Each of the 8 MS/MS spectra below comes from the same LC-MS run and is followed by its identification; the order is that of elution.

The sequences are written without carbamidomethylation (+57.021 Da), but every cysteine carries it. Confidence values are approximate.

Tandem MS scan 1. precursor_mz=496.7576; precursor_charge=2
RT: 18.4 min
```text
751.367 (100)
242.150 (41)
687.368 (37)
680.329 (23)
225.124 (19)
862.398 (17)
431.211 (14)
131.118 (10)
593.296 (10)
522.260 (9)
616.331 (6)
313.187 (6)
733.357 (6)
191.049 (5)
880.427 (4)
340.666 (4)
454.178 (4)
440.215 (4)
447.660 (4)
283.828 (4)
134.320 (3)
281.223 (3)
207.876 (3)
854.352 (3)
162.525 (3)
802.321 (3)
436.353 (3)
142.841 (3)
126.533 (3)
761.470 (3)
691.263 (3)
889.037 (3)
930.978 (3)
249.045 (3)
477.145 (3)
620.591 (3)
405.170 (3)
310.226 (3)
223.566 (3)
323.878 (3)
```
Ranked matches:
1) LQASAEM[Oxidation]VK (prob. 0.99)
Annotation:
```text
751.367 (100) [y7]
242.150 (41) [b2]
687.368 (37) [y7-CH4SO]
680.329 (23) [y6]
225.124 (19) [b2-NH3]
862.398 (17) [y8-NH3]
431.211 (14) [y8-H2O²⁺]
131.118 (10) [?]
593.296 (10) [y5]
522.260 (9) [y4]
616.331 (6) [y6-CH4SO]
313.187 (6) [b3]
733.357 (6) [y7-H2O]
191.049 (5) [?]
880.427 (4) [?]
340.666 (4) [y6²⁺]
454.178 (4) [?]
440.215 (4) [y8²⁺]
447.660 (4) [?]
283.828 (4) [?]
134.320 (3) [?]
281.223 (3) [?]
207.876 (3) [?]
854.352 (3) [?]
162.525 (3) [?]
802.321 (3) [?]
436.353 (3) [?]
142.841 (3) [?]
126.533 (3) [?]
761.470 (3) [?]
691.263 (3) [?]
889.037 (3) [?]
930.978 (3) [?]
249.045 (3) [?]
477.145 (3) [?]
620.591 (3) [?]
405.170 (3) [?]
310.226 (3) [?]
223.566 (3) [?]
323.878 (3) [?]
```

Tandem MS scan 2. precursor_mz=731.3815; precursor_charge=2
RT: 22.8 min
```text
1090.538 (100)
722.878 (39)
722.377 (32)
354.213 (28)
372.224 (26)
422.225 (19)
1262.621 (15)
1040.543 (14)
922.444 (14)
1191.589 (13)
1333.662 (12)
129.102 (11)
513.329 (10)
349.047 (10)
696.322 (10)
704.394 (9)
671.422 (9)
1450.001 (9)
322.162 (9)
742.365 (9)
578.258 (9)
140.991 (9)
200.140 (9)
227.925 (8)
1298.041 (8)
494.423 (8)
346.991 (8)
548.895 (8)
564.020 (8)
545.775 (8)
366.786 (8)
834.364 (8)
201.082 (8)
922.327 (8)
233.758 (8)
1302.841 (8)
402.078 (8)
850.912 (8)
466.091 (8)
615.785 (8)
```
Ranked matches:
1) KAATPAGQLSDSSTK (prob. 0.90)
Annotation:
```text
1090.538 (100) [y11]
722.878 (39) [precursor-NH3²⁺]
722.377 (32) [precursor-H2O²⁺]
354.213 (28) [b4-H2O]
372.224 (26) [b4]
422.225 (19) [y4]
1262.621 (15) [y13]
1040.543 (14) [b11]
922.444 (14) [y9]
1191.589 (13) [y12]
1333.662 (12) [y14]
129.102 (11) [y1-H2O]
513.329 (10) [?]
349.047 (10) [?]
696.322 (10) [?]
704.394 (9) [?]
671.422 (9) [?]
1450.001 (9) [?]
322.162 (9) [?]
742.365 (9) [?]
578.258 (9) [?]
140.991 (9) [?]
200.140 (9) [b2]
227.925 (8) [?]
1298.041 (8) [?]
494.423 (8) [?]
346.991 (8) [?]
548.895 (8) [?]
564.020 (8) [?]
545.775 (8) [y11²⁺]
366.786 (8) [?]
834.364 (8) [?]
201.082 (8) [?]
922.327 (8) [?]
233.758 (8) [?]
1302.841 (8) [?]
402.078 (8) [?]
850.912 (8) [?]
466.091 (8) [?]
615.785 (8) [?]
```

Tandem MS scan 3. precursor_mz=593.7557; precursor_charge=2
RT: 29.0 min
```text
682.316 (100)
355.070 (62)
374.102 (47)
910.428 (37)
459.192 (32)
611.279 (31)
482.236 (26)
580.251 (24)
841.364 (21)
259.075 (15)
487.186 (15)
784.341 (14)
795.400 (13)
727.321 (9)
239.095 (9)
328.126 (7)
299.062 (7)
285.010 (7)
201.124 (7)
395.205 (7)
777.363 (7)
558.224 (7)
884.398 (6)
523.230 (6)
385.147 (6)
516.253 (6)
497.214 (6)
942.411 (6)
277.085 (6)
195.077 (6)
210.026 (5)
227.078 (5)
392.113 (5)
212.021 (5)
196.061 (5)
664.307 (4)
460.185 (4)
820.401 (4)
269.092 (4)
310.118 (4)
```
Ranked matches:
1) EM[Oxidation]DIAESGYR (prob. 0.99)
Annotation:
```text
682.316 (100) [y6]
355.070 (62) [?]
374.102 (47) [b3-H2O]
910.428 (37) [y8]
459.192 (32) [?]
611.279 (31) [y5]
482.236 (26) [y4]
580.251 (24) [?]
841.364 (21) [?]
259.075 (15) [b2-H2O]
487.186 (15) [b4-H2O]
784.341 (14) [?]
795.400 (13) [y7]
727.321 (9) [?]
239.095 (9) [?]
328.126 (7) [?]
299.062 (7) [?]
285.010 (7) [?]
201.124 (7) [?]
395.205 (7) [y3]
777.363 (7) [?]
558.224 (7) [b5-H2O]
884.398 (6) [?]
523.230 (6) [?]
385.147 (6) [?]
516.253 (6) [?]
497.214 (6) [?]
942.411 (6) [?]
277.085 (6) [b2]
195.077 (6) [?]
210.026 (5) [?]
227.078 (5) [?]
392.113 (5) [b3]
212.021 (5) [?]
196.061 (5) [?]
664.307 (4) [y6-H2O]
460.185 (4) [?]
820.401 (4) [?]
269.092 (4) [?]
310.118 (4) [?]
```

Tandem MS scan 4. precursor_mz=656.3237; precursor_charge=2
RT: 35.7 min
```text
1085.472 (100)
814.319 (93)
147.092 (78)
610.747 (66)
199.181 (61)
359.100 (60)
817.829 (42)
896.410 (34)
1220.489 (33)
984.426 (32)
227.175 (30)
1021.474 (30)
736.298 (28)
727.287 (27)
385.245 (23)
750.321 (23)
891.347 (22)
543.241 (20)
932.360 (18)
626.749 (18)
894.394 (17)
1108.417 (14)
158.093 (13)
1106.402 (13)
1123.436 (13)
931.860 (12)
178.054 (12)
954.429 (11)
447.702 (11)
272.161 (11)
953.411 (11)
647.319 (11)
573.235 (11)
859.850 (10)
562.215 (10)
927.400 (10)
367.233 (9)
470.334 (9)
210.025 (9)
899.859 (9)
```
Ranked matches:
1) IITGISGM[Oxidation]SCTR (prob. 0.90)
Annotation:
```text
1085.472 (100) [y10]
814.319 (93) [y7]
147.092 (78) [?]
610.747 (66) [?]
199.181 (61) [a2]
359.100 (60) [?]
817.829 (42) [?]
896.410 (34) [?]
1220.489 (33) [?]
984.426 (32) [y9]
227.175 (30) [b2]
1021.474 (30) [y10-CH4SO]
736.298 (28) [?]
727.287 (27) [y6]
385.245 (23) [b4]
750.321 (23) [y7-CH4SO]
891.347 (22) [?]
543.241 (20) [y10²⁺]
932.360 (18) [?]
626.749 (18) [?]
894.394 (17) [?]
1108.417 (14) [?]
158.093 (13) [y1-NH3]
1106.402 (13) [?]
1123.436 (13) [?]
931.860 (12) [?]
178.054 (12) [?]
954.429 (11) [?]
447.702 (11) [?]
272.161 (11) [internal ITG]
953.411 (11) [?]
647.319 (11) [precursor-H2O²⁺]
573.235 (11) [?]
859.850 (10) [?]
562.215 (10) [?]
927.400 (10) [y8]
367.233 (9) [b4-H2O]
470.334 (9) [?]
210.025 (9) [?]
899.859 (9) [?]
```

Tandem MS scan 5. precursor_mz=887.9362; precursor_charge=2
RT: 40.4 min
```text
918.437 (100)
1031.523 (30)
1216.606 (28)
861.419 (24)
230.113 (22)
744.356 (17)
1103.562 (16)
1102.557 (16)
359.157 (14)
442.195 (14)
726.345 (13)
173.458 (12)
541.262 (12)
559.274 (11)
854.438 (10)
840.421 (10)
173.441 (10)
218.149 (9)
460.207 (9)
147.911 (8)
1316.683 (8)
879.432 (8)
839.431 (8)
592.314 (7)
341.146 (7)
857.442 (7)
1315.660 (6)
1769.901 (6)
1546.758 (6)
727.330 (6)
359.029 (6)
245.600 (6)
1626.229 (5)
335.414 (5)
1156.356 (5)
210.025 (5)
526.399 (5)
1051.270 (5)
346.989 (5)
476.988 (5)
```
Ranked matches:
1) TQETVNAIGPGDM[Oxidation]GAVAK (prob. 0.99)
Annotation:
```text
918.437 (100) [y10]
1031.523 (30) [y11]
1216.606 (28) [y13]
861.419 (24) [y9]
230.113 (22) [b2]
744.356 (17) [b7]
1103.562 (16) [y12 M+1]
1102.557 (16) [y12]
359.157 (14) [b3]
442.195 (14) [b4-H2O]
726.345 (13) [b7-H2O]
173.458 (12) [?]
541.262 (12) [b5-H2O]
559.274 (11) [b5]
854.438 (10) [y10-CH4SO]
840.421 (10) [b8-NH3]
173.441 (10) [?]
218.149 (9) [y2]
460.207 (9) [b4]
147.911 (8) [?]
1316.683 (8) [?]
879.432 (8) [precursor-NH3²⁺]
839.431 (8) [b8-H2O]
592.314 (7) [y6]
341.146 (7) [b3-H2O]
857.442 (7) [b8]
1315.660 (6) [y14]
1769.901 (6) [?]
1546.758 (6) [?]
727.330 (6) [b7-NH3]
359.029 (6) [?]
245.600 (6) [?]
1626.229 (5) [?]
335.414 (5) [?]
1156.356 (5) [?]
210.025 (5) [?]
526.399 (5) [?]
1051.270 (5) [?]
346.989 (5) [?]
476.988 (5) [?]
```

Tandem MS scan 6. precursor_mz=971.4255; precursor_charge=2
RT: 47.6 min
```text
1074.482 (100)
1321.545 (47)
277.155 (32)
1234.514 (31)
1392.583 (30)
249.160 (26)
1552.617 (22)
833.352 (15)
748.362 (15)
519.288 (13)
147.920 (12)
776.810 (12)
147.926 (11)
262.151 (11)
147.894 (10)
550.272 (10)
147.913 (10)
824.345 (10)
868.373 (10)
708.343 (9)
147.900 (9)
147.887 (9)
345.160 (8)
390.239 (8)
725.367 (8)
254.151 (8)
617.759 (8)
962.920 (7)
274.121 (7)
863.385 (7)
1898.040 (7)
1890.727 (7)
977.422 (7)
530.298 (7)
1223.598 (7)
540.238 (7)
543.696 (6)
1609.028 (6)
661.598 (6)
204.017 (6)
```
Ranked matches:
1) YIICASCPNDGGDGTVSR (prob. 0.99)
Annotation:
```text
1074.482 (100) [y11]
1321.545 (47) [y13]
277.155 (32) [b2]
1234.514 (31) [y12]
1392.583 (30) [y14]
249.160 (26) [a2]
1552.617 (22) [y15]
833.352 (15) [y16²⁺]
748.362 (15) [y8]
519.288 (13) [y5]
147.920 (12) [?]
776.810 (12) [y15²⁺]
147.926 (11) [?]
262.151 (11) [y2]
147.894 (10) [?]
550.272 (10) [b4]
147.913 (10) [?]
824.345 (10) [y16-H2O²⁺]
868.373 (10) [b7]
708.343 (9) [b6]
147.900 (9) [?]
147.887 (9) [?]
345.160 (8) [internal ICA]
390.239 (8) [b3]
725.367 (8) [?]
254.151 (8) [?]
617.759 (8) [y12²⁺]
962.920 (7) [precursor-NH3²⁺]
274.121 (7) [internal IC]
863.385 (7) [y9]
1898.040 (7) [?]
1890.727 (7) [?]
977.422 (7) [y10]
530.298 (7) [?]
1223.598 (7) [?]
540.238 (7) [?]
543.696 (6) [?]
1609.028 (6) [?]
661.598 (6) [?]
204.017 (6) [?]
```

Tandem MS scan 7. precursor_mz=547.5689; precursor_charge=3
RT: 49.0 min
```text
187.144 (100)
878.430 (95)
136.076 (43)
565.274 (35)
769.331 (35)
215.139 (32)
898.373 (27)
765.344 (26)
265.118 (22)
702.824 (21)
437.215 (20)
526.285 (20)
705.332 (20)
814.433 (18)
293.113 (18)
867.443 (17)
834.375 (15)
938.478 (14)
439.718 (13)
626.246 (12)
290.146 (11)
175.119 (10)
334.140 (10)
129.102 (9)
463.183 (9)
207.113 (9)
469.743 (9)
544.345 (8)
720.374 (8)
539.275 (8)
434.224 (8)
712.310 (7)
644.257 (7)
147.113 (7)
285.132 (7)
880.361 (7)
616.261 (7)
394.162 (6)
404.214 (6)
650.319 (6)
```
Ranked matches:
1) YETSYVEGM[Oxidation]QFDR (prob. 0.99)
Annotation:
```text
187.144 (100) [?]
878.430 (95) [?]
136.076 (43) [immonium Y]
565.274 (35) [y4]
769.331 (35) [y6]
215.139 (32) [?]
898.373 (27) [y7]
765.344 (26) [?]
265.118 (22) [a2]
702.824 (21) [?]
437.215 (20) [y3]
526.285 (20) [?]
705.332 (20) [y6-CH4SO]
814.433 (18) [?]
293.113 (18) [b2]
867.443 (17) [?]
834.375 (15) [y7-CH4SO]
938.478 (14) [?]
439.718 (13) [?]
626.246 (12) [b5-H2O]
290.146 (11) [y2]
175.119 (10) [y1]
334.140 (10) [?]
129.102 (9) [?]
463.183 (9) [b4-H2O]
207.113 (9) [?]
469.743 (9) [?]
544.345 (8) [?]
720.374 (8) [?]
539.275 (8) [?]
434.224 (8) [?]
712.310 (7) [y5]
644.257 (7) [b5]
147.113 (7) [?]
285.132 (7) [?]
880.361 (7) [y7-H2O]
616.261 (7) [a5]
394.162 (6) [b3]
404.214 (6) [?]
650.319 (6) [?]
```

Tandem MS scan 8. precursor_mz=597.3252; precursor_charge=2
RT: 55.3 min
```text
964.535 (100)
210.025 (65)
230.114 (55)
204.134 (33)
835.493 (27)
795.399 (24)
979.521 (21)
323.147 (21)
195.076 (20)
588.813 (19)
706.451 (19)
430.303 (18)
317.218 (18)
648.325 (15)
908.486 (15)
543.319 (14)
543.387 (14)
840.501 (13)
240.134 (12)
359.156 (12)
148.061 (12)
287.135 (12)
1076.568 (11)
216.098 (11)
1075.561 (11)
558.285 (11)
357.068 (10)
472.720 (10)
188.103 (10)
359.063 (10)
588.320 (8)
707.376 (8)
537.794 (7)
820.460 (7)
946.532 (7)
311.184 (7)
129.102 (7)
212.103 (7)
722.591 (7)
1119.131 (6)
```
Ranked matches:
1) TQEEYILIGK (prob. 0.99)
Annotation:
```text
964.535 (100) [y8]
210.025 (65) [?]
230.114 (55) [b2]
204.134 (33) [y2]
835.493 (27) [y7]
795.399 (24) [?]
979.521 (21) [?]
323.147 (21) [?]
195.076 (20) [?]
588.813 (19) [precursor-NH3²⁺]
706.451 (19) [y6]
430.303 (18) [y4]
317.218 (18) [y3]
648.325 (15) [?]
908.486 (15) [?]
543.319 (14) [?]
543.387 (14) [y5]
840.501 (13) [?]
240.134 (12) [?]
359.156 (12) [b3]
148.061 (12) [?]
287.135 (12) [?]
1076.568 (11) [y9-NH3 M+1]
216.098 (11) [?]
1075.561 (11) [y9-NH3]
558.285 (11) [?]
357.068 (10) [?]
472.720 (10) [?]
188.103 (10) [?]
359.063 (10) [?]
588.320 (8) [precursor-H2O²⁺]
707.376 (8) [?]
537.794 (7) [y9-H2O²⁺]
820.460 (7) [?]
946.532 (7) [y8-H2O]
311.184 (7) [?]
129.102 (7) [y1-H2O]
212.103 (7) [b2-H2O]
722.591 (7) [?]
1119.131 (6) [?]
```

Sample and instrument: Source species: Dehalococcoides mccartyi CBDB1. Experimental condition: strain: CBDB1; material: cells; medium: carbonate-buffered synthetic medium with acetate, hydrogen and 1,2,3-trichlorobenzene. The proteins had been digested by trypsin.